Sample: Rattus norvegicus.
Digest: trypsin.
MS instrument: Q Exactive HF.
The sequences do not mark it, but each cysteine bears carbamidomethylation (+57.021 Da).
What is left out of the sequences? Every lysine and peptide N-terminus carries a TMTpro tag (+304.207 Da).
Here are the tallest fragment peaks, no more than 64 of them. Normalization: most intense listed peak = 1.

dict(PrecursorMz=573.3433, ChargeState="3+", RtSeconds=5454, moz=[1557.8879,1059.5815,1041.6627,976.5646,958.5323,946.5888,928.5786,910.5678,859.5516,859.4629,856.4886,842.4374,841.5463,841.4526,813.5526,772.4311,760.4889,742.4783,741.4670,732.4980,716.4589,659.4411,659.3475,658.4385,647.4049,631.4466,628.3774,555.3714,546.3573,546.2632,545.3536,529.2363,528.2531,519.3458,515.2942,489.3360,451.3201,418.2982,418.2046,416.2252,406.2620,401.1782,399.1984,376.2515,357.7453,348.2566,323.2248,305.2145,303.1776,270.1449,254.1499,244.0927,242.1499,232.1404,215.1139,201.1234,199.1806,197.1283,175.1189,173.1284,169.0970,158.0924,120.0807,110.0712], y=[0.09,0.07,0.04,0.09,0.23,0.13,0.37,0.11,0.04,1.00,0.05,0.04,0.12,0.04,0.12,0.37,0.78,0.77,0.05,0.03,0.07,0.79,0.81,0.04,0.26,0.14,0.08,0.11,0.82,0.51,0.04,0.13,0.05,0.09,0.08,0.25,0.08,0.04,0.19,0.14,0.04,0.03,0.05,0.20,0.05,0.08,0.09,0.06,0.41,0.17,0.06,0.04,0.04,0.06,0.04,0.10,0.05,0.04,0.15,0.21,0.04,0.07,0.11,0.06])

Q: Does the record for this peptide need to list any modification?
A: None.

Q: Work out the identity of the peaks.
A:
175.1189: y1+
232.1404: y2+
303.1776: y3+
418.2046: y4+
546.2632: y5+
659.3475: y6+
772.4311: y7+
859.4629: y8+
958.5323: y9+
1059.5815: y10+
376.2515: b1+
489.3360: b2+
546.3573: b3+
659.4411: b4+
760.4889: b5+
859.5516: b6+
946.5888: b7+
158.0924: y1-NH3+
215.1139: y2-NH3+
401.1782: y4-NH3+
528.2531: y5-H2O+
529.2363: y5-NH3+
841.4526: y8-H2O+
842.4374: y8-NH3+
742.4783: b5-H2O+
841.5463: b6-H2O+
928.5786: b7-H2O+
1041.6627: b8-H2O+
348.2566: a1+
631.4466: a4+
732.4980: a5+
173.1284: internal TV-CO
201.1234: internal TV
242.1499: internal IQ
244.0927: internal QD
305.2145: intact tag

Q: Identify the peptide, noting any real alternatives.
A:
1. ALGLTVSLIQDAGR (0.99)

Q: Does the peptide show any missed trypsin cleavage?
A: Missed cleavages: none.